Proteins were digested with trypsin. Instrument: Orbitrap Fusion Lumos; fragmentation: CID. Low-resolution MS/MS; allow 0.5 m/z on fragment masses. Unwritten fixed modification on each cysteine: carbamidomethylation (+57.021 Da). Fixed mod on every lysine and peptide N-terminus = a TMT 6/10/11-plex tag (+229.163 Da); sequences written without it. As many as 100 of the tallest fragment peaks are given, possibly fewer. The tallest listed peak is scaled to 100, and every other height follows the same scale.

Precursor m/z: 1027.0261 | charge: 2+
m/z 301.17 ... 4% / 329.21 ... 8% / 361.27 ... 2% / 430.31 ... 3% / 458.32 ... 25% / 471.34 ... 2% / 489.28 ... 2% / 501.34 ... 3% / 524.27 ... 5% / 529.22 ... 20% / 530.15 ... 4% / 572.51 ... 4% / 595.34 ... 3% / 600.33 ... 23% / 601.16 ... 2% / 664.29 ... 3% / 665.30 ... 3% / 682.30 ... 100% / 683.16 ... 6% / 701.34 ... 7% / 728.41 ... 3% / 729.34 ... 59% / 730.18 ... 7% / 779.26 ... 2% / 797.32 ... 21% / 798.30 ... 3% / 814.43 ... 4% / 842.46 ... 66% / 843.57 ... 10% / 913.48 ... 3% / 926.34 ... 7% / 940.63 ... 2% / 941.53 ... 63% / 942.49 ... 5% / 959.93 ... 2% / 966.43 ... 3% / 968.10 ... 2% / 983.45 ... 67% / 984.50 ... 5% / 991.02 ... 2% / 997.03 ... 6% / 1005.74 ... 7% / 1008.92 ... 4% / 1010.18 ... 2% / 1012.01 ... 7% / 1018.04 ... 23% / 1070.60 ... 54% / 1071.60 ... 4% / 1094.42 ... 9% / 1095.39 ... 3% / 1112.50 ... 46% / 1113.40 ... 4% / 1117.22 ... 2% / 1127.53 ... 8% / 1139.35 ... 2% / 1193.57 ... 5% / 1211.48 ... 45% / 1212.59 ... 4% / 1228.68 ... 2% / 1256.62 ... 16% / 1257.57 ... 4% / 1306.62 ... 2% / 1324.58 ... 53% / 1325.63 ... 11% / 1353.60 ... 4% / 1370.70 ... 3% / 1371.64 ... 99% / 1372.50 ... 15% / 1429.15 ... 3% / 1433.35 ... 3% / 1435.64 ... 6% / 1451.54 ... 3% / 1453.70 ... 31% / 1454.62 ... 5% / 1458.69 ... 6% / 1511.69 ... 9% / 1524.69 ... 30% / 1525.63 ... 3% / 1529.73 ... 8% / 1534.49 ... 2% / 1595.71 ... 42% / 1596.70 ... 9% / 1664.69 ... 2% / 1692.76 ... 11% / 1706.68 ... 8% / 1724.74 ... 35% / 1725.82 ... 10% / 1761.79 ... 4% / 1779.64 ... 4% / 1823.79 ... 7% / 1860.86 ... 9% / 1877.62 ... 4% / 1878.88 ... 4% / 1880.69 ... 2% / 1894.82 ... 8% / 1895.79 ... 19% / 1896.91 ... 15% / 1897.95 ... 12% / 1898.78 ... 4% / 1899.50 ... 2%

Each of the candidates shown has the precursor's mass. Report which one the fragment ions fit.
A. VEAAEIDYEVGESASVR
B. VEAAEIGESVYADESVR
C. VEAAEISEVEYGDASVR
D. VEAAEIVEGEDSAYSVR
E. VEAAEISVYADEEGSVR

The answer is D.

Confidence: almost certain
Interpreted peaks: y3 361.27, y4 524.27, y5 595.34, y6 682.30, y7 797.32, y8 926.34, y9 983.45, y10 1112.50, y11 1211.48, y12 1324.58, y13 1453.70, y14 1524.69, y15 1595.71, y16 1724.74, b1 329.21, b2 458.32, b3 529.22, b4 600.33, b5 729.34, b6 842.46, b7 941.53, b8 1070.60, b9 1127.53, b10 1256.62, b11 1371.64, b12 1458.69, b13 1529.73, b14 1692.76, b16 1878.88, y6-18 664.29, y6-17 665.30, y7-18 779.26, y9-17 966.43, y10-18 1094.42, y11-18 1193.57, y12-18 1306.62, y13-18 1435.64, y16-18 1706.68, b11-18 1353.60, b13-18 1511.69, b15-18 1761.79, b16-18 1860.86, a1 301.17, a2 430.31, a3 501.34, a5 701.34, a6 814.43, a7 913.48, a10 1228.68, parent-18^2 1018.04, b3 M+1 530.15, b4 M+1 601.16, y6 M+1 683.16, b5 M+1 730.18, b6 M+1 843.57, b7 M+1 942.49, y9 M+1 984.50, b8 M+1 1071.60, y10 M+1 1113.40, y11 M+1 1212.59, b10 M+1 1257.57, y12 M+1 1325.63, b11 M+1 1372.50, y13 M+1 1454.62, y14 M+1 1525.63, y15 M+1 1596.70, y16 M+1 1725.82